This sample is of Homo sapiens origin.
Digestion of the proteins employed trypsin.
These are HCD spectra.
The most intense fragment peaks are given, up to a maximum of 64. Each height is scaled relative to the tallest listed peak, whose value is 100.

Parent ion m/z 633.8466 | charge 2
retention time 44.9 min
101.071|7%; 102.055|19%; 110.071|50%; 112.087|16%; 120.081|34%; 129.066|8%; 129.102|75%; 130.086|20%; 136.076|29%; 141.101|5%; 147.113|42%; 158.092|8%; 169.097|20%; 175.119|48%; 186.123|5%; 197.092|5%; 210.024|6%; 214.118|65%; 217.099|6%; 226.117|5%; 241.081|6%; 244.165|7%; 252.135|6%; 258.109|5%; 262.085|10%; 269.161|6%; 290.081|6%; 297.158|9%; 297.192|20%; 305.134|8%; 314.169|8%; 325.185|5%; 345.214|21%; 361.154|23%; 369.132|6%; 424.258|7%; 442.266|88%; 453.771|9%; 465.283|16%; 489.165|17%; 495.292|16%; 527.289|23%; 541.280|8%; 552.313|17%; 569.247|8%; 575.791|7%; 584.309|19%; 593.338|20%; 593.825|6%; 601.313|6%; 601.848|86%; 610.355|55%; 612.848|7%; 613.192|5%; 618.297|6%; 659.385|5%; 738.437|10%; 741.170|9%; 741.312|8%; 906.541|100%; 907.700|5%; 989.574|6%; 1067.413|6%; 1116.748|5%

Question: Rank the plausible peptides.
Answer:
1. VNM(ox)PAKPAPPTK: 0.99

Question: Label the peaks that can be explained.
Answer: 129.102 = y1-H2O, 130.086 = y1-NH3, 141.101 = internal-PA-CO, 147.113 = y1, 169.097 = internal-PA, 186.123 = a2, 197.092 = b2-NH3, 214.118 = b2, 262.085 = internal-NM(ox), 297.158 = b3-CH4SO, 297.192 = internal-PAK, 345.214 = y3, 361.154 = b3, 424.258 = y4-H2O, 442.266 = y4, 453.771 = y9++, 465.283 = internal-PAKPA, 495.292 = y5-H2O, 527.289 = y10++, 552.313 = y11-CH4SO++, 575.791 = y11-NH3++, 584.309 = y11++, 593.338 = b6-CH4SO, 601.848 = parent-CH4SO++, 610.355 = y6, 906.541 = y9, 989.574 = y10-CH4SO